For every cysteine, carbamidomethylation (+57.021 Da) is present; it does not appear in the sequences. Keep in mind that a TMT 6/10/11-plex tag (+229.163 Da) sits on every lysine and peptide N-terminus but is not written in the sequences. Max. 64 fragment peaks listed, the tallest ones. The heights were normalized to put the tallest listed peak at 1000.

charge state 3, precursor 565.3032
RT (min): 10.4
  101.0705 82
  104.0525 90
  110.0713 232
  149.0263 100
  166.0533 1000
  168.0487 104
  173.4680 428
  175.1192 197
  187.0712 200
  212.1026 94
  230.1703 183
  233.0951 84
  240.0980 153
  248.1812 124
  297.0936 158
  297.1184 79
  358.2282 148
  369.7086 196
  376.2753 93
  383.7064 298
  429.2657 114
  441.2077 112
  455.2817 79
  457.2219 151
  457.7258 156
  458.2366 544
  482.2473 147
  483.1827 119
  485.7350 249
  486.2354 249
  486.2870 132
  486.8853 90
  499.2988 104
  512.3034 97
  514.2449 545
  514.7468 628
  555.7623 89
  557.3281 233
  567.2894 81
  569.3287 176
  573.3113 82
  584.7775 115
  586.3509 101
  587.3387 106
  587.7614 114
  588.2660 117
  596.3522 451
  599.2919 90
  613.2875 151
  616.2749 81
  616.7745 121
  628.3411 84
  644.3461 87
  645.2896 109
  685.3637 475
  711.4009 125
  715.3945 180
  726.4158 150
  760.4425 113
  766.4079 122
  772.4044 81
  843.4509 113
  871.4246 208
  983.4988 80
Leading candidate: QAQPGPNQAQAQAR
P(correct): 90%
Not ruled out: n/a
PTMs: only the fixed ones; Calculated mass: 1692.8859 Da; Mass error: +1.1 ppm; Order not shown by the fragments: P4-G5, P6-N7, Q10-A13
Fragment annotation:
  101.0705 82 Imm-Q
  104.0525 90 unassigned
  110.0713 232 unassigned
  149.0263 100 unassigned
  166.0533 1000 unassigned
  168.0487 104 unassigned
  173.4680 428 unassigned
  175.1192 197 y1+
  187.0712 200 unassigned
  212.1026 94 unassigned
  230.1703 183 tag ion
  233.0951 84 unassigned
  240.0980 153 unassigned
  248.1812 124 unassigned
  297.0936 158 unassigned
  297.1184 79 unassigned
  358.2282 148 b1+
  369.7086 196 unassigned
  376.2753 93 unassigned
  383.7064 298 unassigned
  429.2657 114 b2+
  441.2077 112 unassigned
  455.2817 79 unassigned
  457.2219 151 unassigned
  457.7258 156 unassigned
  458.2366 544 unassigned
  482.2473 147 unassigned
  483.1827 119 unassigned
  485.7350 249 unassigned
  486.2354 249 unassigned
  486.2870 132 unassigned
  486.8853 90 unassigned
  499.2988 104 unassigned
  512.3034 97 unassigned
  514.2449 545 unassigned
  514.7468 628 unassigned
  555.7623 89 unassigned
  557.3281 233 b3+
  567.2894 81 unassigned
  569.3287 176 unassigned
  573.3113 82 y5+
  584.7775 115 unassigned
  586.3509 101 unassigned
  587.3387 106 unassigned
  587.7614 114 unassigned
  588.2660 117 unassigned
  596.3522 451 unassigned
  599.2919 90 unassigned
  613.2875 151 unassigned
  616.2749 81 unassigned
  616.7745 121 unassigned
  628.3411 84 unassigned
  644.3461 87 y6+
  645.2896 109 unassigned
  685.3637 475 unassigned
  711.4009 125 b5+
  715.3945 180 unassigned
  726.4158 150 unassigned
  760.4425 113 unassigned
  766.4079 122 unassigned
  772.4044 81 y7+
  843.4509 113 unassigned
  871.4246 208 unassigned
  983.4988 80 y9+

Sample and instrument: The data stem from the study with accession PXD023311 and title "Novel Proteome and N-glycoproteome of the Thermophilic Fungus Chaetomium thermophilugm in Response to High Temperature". The biological source of the sample is Thermochaetoides thermophila. Recorded for this sample: strain: CGMCC 3.17990; material: mycelium; medium: CCM medium; time: 3 days growth; temperature: 30, 50 and 55 °C mixed in one TMT set; fraction: 2. Proteolysis: trypsin. The instrument was Q Exactive Plus, and the fragmentation method was HCD.